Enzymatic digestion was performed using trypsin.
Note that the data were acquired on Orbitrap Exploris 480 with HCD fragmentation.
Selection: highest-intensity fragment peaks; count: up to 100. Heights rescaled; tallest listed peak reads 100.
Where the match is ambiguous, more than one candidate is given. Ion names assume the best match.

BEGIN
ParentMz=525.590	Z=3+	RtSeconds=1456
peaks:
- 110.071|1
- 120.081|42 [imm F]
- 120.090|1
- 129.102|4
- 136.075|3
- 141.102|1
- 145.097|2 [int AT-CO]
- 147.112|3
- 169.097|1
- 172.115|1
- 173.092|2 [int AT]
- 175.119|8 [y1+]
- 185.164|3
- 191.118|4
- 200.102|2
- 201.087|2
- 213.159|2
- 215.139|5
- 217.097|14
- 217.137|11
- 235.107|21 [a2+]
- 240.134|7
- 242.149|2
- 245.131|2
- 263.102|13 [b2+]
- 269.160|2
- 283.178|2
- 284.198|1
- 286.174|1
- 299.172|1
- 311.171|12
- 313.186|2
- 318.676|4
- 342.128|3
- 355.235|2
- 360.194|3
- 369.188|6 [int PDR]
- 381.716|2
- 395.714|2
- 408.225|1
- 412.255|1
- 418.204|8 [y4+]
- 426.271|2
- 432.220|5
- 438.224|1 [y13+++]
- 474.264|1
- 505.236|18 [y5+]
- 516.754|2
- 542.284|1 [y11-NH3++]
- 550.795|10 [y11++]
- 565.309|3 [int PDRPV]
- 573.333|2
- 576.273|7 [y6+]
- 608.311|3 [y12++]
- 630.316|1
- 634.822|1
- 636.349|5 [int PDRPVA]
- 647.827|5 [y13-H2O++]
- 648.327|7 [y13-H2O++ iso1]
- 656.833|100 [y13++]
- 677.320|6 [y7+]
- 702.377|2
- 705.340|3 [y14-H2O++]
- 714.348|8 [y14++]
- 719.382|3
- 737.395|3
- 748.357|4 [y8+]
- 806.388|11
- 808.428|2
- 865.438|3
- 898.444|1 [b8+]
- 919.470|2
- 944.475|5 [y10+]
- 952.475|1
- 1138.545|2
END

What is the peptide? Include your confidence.
FDPDRPVATASGGER (confidence 99%)
Likely also present: VSYEVTPTR, 2+, precursor 526.27. Ions: y4+ at 474.264, y5+ at 573.333, y6+ at 702.377, y7+ at 865.438, y8+ at 952.475